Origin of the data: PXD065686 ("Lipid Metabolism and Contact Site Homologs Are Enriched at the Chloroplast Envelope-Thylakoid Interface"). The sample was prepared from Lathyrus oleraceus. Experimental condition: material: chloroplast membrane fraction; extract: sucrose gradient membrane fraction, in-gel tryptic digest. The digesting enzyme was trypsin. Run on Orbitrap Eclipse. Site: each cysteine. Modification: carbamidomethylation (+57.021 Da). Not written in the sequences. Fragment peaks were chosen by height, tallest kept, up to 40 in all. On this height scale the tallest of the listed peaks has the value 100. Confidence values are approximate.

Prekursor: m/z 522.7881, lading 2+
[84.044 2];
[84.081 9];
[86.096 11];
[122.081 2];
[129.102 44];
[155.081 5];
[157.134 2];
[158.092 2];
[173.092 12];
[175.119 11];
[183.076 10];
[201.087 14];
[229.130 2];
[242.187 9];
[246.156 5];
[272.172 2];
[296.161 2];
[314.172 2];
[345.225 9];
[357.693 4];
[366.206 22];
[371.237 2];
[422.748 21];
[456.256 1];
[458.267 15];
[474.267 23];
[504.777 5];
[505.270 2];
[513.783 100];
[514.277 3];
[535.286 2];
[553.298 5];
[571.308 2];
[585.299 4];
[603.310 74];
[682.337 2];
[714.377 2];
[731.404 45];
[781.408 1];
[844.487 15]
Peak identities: imm(E-H2O) (84.044), imm(K-NH3) (84.081), imm(L/I) (86.096), y1-NH3+ (158.092), a2+ (173.092), y1+ (175.119), b2-H2O+ (183.076), b2+ (201.087), y2-NH3+ (229.130), LK internal (242.187), y2+ (246.156), b3-H2O+ (296.161), b3+ (314.172), y3+ (345.225), y6-NH3++ (357.693), y6++ (366.206), y7++ (422.748), y4-H2O+ (456.256), y8++ (458.267), y4+ (474.267), parent-H2O++ (513.783), parent-NH3++ (514.277), b5-H2O+ (553.298), b5+ (571.308), y5-H2O+ (585.299), y5+ (603.310), b6-H2O+ (682.337), y6-NH3+ (714.377), y6+ (731.404), b7-H2O+ (781.408), y7+ (844.487)
Sequence: EALKEEVAR (almost certain, 99%)
Modifications: none; Chemical formula: C44H77N13O16; Monoisotopic mass: 1043.5611 Da; Species: Pisum sativum; Residues whose order the peaks leave open: none